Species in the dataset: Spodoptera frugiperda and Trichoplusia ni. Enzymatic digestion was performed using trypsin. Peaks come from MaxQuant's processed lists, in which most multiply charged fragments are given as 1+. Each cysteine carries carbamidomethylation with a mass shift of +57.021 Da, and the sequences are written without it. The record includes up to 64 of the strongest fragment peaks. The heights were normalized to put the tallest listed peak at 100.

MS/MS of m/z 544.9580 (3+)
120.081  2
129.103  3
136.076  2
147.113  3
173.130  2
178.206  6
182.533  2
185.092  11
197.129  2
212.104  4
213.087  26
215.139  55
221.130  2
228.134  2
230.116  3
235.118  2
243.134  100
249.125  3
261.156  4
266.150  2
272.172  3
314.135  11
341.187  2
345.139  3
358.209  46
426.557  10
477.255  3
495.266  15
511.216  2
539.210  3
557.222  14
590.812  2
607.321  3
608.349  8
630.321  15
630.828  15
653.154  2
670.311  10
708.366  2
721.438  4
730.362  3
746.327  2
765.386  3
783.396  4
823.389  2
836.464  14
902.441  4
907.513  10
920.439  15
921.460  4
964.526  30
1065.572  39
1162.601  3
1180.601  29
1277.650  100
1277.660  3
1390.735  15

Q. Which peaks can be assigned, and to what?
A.
147.113 y(1) +K
261.156 y(2) +N
358.209 y(3) +P
495.266 y(4) +H
608.349 y(5) +I
721.438 y(6) +I
836.464 y(7) +D
964.526 y(9) +GA
1065.572 y(10) +T
1180.601 y(11) +D
1277.650 y(12) +P
426.557 y(12)^3+
1390.735 y(13) +I
243.134 b(2) +LE
129.103 y(1)-H2O
341.187 y(3)-NH3
477.255 y(4)-H2O
630.321 y(12)-H2O^2+
215.139 a(2)
185.092 internal PD-CO
212.104 internal PN
213.087 internal PD
230.116 internal TGA
235.118 internal HP
314.135 internal PDT
345.139 internal DTGA
557.222 internal PDTGAD
630.828 y(12)-H2O^2+ isotope

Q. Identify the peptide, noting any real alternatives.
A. LEIPDTGADIIHPNK [confident, 99%]